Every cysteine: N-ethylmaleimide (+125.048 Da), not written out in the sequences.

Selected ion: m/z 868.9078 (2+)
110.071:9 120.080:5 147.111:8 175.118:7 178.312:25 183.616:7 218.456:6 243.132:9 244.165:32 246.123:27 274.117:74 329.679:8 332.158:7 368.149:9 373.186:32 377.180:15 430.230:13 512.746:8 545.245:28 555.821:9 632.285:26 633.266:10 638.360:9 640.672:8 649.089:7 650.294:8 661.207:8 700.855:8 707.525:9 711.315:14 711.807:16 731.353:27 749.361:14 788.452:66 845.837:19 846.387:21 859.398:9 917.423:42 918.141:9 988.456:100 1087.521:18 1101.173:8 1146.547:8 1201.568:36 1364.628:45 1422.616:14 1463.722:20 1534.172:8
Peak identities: y1 147.111, y2 244.165, a2 246.123, b2 274.117, b3 373.186, int VYN 377.180, y4 430.230, y6 632.285, b5-NH3 633.266, b5 650.294, y7 731.353, b6 749.361, y8 846.387, y9 917.423, y10 988.456, y11 1087.521, y12 1201.568, b13 1364.628, y14 1463.722
Top hit: SWVYNVAADVSDGEPK, probability 99%
Chemical formula: C77H113N19O27; Calculated mass: 1735.8053 Da; Error: -2.5 ppm; Explained intensity: 61%; Cleavages seen: 13 of 15; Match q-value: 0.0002; Order not shown by the fragments: S1-W2, S11-D12

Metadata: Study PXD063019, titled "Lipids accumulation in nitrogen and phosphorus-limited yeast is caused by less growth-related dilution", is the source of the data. The study covers Yarrowia lipolytica and Rhodotorula toruloides. Experimental condition: strain: IFO0880; material: cells; method: label-free data-dependent acquisition, Orbitrap Fusion Lumos. enzyme=trypsin. Dissociation method: HCD.